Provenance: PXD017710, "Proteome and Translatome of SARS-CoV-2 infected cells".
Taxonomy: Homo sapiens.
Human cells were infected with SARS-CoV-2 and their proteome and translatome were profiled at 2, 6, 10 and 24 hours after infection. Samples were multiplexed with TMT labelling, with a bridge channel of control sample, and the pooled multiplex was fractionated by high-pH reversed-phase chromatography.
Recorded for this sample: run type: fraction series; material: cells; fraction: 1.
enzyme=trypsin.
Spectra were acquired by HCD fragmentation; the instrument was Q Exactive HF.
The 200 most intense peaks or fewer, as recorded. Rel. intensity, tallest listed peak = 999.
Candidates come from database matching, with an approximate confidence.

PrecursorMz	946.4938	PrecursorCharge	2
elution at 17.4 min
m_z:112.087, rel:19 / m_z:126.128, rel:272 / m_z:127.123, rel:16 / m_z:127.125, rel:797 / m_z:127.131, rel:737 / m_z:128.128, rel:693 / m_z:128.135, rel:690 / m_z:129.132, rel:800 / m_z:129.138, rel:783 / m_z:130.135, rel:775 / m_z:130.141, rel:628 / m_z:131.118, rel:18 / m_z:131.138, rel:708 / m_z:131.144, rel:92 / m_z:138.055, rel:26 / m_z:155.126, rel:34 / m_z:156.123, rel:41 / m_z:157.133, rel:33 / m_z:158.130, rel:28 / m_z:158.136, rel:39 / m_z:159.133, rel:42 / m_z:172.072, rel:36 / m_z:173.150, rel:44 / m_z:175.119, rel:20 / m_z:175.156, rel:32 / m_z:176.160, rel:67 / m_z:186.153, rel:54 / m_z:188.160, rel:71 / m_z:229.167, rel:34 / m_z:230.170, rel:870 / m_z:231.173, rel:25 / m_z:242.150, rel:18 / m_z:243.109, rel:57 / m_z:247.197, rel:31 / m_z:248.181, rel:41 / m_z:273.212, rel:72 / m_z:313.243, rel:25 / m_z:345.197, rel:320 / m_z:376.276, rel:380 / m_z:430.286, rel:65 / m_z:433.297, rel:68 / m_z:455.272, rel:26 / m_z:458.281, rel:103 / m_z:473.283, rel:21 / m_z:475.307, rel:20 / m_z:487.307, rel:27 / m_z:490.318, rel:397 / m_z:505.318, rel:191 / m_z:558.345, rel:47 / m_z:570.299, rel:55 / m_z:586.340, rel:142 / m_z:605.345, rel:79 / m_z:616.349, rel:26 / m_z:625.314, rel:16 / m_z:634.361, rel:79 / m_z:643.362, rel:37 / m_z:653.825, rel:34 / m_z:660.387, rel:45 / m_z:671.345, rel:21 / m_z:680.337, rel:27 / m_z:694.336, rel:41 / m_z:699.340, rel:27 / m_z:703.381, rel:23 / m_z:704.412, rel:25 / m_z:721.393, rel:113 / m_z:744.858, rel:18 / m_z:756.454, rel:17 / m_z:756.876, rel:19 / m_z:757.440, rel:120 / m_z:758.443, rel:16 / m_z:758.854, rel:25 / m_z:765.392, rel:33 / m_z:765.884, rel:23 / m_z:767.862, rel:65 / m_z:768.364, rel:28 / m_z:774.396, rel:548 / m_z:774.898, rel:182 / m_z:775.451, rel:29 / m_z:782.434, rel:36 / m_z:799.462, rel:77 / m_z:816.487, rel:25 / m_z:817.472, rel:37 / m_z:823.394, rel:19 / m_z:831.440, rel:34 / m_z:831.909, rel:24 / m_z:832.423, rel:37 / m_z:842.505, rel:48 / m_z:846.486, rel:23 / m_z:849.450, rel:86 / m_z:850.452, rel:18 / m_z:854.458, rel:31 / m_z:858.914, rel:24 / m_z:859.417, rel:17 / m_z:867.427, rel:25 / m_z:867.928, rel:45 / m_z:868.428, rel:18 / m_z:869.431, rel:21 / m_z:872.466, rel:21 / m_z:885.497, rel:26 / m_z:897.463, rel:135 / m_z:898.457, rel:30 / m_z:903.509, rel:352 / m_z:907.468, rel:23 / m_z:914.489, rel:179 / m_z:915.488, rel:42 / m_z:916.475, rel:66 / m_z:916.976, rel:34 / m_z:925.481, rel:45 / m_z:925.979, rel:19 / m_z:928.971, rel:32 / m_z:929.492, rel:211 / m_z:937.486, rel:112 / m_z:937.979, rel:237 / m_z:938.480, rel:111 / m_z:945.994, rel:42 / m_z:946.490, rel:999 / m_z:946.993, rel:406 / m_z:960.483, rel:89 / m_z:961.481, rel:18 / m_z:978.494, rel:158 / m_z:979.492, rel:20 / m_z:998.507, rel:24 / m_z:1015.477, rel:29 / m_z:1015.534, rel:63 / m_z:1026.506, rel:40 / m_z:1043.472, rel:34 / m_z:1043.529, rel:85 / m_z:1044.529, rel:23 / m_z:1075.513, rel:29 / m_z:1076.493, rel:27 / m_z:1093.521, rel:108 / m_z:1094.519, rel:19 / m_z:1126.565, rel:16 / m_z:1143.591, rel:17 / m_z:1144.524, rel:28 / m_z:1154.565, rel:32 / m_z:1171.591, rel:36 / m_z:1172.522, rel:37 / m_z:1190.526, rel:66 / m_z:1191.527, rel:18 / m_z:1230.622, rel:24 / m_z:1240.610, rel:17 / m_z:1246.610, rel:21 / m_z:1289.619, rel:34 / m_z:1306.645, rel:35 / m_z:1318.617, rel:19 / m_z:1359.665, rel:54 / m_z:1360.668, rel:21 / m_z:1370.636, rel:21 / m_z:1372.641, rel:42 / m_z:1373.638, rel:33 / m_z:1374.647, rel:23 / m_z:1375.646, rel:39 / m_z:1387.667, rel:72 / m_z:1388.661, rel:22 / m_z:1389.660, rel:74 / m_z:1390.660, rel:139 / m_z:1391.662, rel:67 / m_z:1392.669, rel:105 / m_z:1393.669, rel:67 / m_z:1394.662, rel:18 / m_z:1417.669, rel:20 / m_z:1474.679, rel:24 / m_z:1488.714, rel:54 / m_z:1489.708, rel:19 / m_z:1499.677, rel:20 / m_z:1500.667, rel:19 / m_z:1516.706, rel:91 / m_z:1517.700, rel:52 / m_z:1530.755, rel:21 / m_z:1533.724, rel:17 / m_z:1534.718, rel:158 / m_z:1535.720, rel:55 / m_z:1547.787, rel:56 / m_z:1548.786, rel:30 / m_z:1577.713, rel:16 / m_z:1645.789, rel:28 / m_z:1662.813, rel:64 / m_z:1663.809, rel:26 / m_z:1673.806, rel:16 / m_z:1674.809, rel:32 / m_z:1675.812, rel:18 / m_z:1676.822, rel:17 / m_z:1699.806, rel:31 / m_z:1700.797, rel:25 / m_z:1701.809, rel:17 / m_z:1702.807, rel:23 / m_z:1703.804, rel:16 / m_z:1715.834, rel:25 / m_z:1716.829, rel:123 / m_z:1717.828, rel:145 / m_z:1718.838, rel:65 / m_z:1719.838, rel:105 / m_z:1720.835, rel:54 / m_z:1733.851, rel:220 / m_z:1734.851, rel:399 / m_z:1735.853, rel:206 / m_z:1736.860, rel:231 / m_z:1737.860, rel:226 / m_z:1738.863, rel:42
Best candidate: (tmt)-DLQGRDEQSEEK(tmt) (confident)
Elemental formula: C72[13C]8H132N20[15N]2O30; Calculated monoisotopic mass: 1890.9689 Da; Precursor error: +2.2 ppm; Share of listed intensity explained: 69%; Backbone bonds with an ion: 11 of 11; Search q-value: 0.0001
Fragment annotation: 946.490 prec^2+, 230.170 intact tag, 129.132 reporter, 127.125 reporter, 129.138 reporter, 130.135 reporter, 127.131 reporter, 131.138 reporter, 128.128 reporter, 128.135 reporter, 130.141 reporter, 774.396 y11^2+, 946.993 prec^2+ 13C, 376.276 y1, 345.197 b1, 126.128 reporter, 937.979 prec-17^2+, 505.318 y2, 774.898 y11^2+ 13C, 914.489 b6, 978.494 y6, 586.340 b3, 897.463 b6-17, 721.393 y4, 937.486 prec-18^2+, 938.480 prec-17^2+ 13C, 1093.521 y7, 458.281 b2, 131.144 reporter, 1516.706 b11, 960.483 y6-18, 849.450 y5, 1043.529 b7, 634.361 y3, 799.462 b5, 1387.667 b10, 430.286 a2, 1015.534 a7, 1547.787 y11, 1488.714 a11, 1359.665 a10, 1517.700 b11 13C, 558.345 a3, 915.488 b6 13C, 694.336 b10^2+, 1026.506 b7-17, 832.423 y5-17, 643.362 b4, 1171.591 b8, 782.434 b5-17, 1306.645 y9, 831.440 y5-18, 1289.619 y9-17, 653.825 y9^2+, 765.392 y11-18^2+, 1154.565 b8-17, 1548.786 y11 13C, 1075.513 y7-18, 1076.493 y7-17, 487.307 y2-18, 616.349 y3-18, 455.272 internal-LQGR, 758.854 b11^2+, 231.173 intact tag 13C, 765.884 y11-17^2+, 703.381 y4-18, 1044.529 b7 13C, 1388.661 b10 13C, 1530.755 y11-17, 1360.668 a10 13C, 1370.636 b10-17, 1499.677 b11-17, 1417.669 y10-17, 979.492 y6 13C, 1094.519 y7 13C, 112.087 immonium R-17, 1489.708 a11 13C, 850.452 y5 13C, 961.481 y6-18 13C, 242.150 internal-LQ, 1240.610 b9-18, 1143.591 a8, 625.314 y8^2+, 127.123 reporter